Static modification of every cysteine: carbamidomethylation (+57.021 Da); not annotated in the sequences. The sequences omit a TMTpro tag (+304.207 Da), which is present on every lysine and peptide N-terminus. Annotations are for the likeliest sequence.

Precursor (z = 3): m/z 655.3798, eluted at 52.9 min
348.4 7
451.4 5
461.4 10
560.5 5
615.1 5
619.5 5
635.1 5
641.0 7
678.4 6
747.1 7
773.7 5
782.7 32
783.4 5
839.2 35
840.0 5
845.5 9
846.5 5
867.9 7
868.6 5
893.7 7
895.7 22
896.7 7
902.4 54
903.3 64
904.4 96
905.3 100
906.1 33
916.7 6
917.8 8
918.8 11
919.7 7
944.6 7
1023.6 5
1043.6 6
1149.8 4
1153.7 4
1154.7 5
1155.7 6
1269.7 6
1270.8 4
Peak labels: 839.2 b13++, 782.7 b12++, 895.7 b14++, 461.4 b5++, 845.5 y8, 944.6 y9, 747.1 b11++, 348.4 b3++, 1043.6 y10, 678.4 b3-NH3, 1269.7 y12, 846.5 y8 isotope, 560.5 b7++, 1154.7 y11-H2O, 1270.8 y12 isotope
Peptide: YARPEVVGQTSALLR 0.99
Modified residues: only the fixed ones
Calculated monoisotopic mass: 1963.1175 Da
Error: +0.0 ppm
Matched intensity: 26%
Cleavages seen: 8 of 14
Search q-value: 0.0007
Source protein: Retinol-binding protein 3 (RBP3, P10745)
Protein's organism: Homo sapiens
Specificity: one end was not made by the enzyme
Order not shown by the fragments: Y1-R3, P4-E5, G8-S11

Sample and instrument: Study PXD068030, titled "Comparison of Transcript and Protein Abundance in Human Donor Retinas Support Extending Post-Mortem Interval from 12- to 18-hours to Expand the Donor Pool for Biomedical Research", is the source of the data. Sample: Homo sapiens. Sample conditions: material: retina (macular punch inferior to fovea); mixed in multiplex: post-mortem interval 12 h and 18 h, 7 donors; fraction: high pH fraction 26% acetonitrile. Protein cleavage by trypsin. The instrument was Orbitrap Eclipse, and the fragmentation method was CID. Expect fragment mass errors of up to 0.5 m/z.